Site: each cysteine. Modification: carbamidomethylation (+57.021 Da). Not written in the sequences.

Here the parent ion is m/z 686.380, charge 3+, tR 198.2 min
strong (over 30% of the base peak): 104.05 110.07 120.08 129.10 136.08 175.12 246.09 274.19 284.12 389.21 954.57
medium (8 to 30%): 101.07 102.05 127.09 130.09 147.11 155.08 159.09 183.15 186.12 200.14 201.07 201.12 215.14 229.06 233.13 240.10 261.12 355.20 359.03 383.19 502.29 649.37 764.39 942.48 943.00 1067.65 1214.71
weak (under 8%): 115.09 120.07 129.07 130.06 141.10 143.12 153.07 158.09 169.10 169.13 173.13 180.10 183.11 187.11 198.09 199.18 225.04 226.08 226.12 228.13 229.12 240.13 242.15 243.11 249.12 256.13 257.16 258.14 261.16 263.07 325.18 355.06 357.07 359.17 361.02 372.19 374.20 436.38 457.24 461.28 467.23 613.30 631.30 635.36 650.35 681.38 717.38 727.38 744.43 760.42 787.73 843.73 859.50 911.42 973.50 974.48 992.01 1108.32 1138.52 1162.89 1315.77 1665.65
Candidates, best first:
1) MNLPGEVTFLPLNKLDVR with an M+1 precursor, 90%
Molecular formula: C93H154N24O26S
Calculated monoisotopic mass: 2055.1187 Da
Explained intensity: 46%
Backbone bonds with an ion: 11 of 17
Protein match: Structural maintenance of chromosomes protein 3 (SMC3, Q9UQE7)
Position in protein: 579-596
Organism: Homo sapiens
Precursor neutral mass: 2056.118 Da (M+1 peak)
Order taken from the database: M1-N2, P4-V7, P11-L12, N13-K14
Interpreted peaks: 175.12 (y1), 274.19 (y2), 389.21 (y3), 502.29 (y4), 744.43 (y6), 954.57 (y8), 1067.65 (y9), 1214.71 (y10), 1315.77 (y11), 246.09 (b2), 359.17 (b3), 158.09 (y1-NH3), 257.16 (y2-NH3), 372.19 (y3-NH3), 229.06 (b2-NH3), 284.12 (int(PGE)), 325.18 (int(NLP)), 383.19 (int(PGEV)), 461.28 (int(VTFL)), 631.30 (int(PGEVTF)), 102.05 (immonium E), 104.05 (immonium M), 120.08 (immonium F)

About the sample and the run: Sampled organism(s): Homo sapiens. The sample: material: fibroblast cells; treatment: interleukin 1-beta; extract: nuclear protein fraction; method: data-dependent LC-MS/MS, Q Exactive, label-free. The protein sample was treated with trypsin for digestion. Fragmentation = HCD.